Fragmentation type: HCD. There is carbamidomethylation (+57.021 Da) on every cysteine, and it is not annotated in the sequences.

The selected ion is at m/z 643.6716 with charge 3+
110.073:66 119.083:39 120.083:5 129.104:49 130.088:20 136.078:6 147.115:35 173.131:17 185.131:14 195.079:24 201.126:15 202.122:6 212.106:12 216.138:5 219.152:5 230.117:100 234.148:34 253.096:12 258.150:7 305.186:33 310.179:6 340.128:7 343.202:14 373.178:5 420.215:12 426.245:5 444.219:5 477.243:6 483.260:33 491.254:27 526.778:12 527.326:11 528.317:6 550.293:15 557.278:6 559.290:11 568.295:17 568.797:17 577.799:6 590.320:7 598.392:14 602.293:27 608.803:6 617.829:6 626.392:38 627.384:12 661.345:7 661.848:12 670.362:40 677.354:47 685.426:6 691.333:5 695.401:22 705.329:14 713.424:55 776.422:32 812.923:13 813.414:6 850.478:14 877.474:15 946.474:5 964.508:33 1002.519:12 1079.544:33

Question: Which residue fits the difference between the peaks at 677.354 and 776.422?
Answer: The two peaks differ by 99.068; this matches valine (V), residue mass 99.068.

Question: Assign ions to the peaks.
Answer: imm(H) (110.073); y(1)-H2O (129.104); y(1)-NH3 (130.088); y(1) (147.115); TV-CO internal (173.131); LA internal (185.131); TV internal (201.126); y(2)-H2O (216.138); y(2) (234.148); HD internal (253.096); SVA internal (258.150); y(3) (305.186); SHD internal (340.128); SVAD internal (373.178); y(4) (420.215); b(8)^2+ (483.260); y(5) (491.254); b(9)^2+ (526.778); b(10)-H2O^2+ (568.295); b(10)-H2O^2+ 13C (568.797); y(6) (590.320); a(5) (598.392); y(12)^2+ (608.803); b(11)-H2O^2+ (617.829); b(5) (626.392); b(12)-H2O^2+ (661.345); y(7) (677.354); a(6) (685.426); b(6)-H2O (695.401); b(6) (713.424); y(8) (776.422); b(15)^2+ (812.923); b(7) (850.478); y(9) (877.474); y(10) (964.508); y(11) (1079.544)

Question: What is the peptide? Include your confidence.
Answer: RLAWVSHDSTVSVADASK
Certainty: 99%

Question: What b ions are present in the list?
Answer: b5, b6, b7, b8, b9 and b15.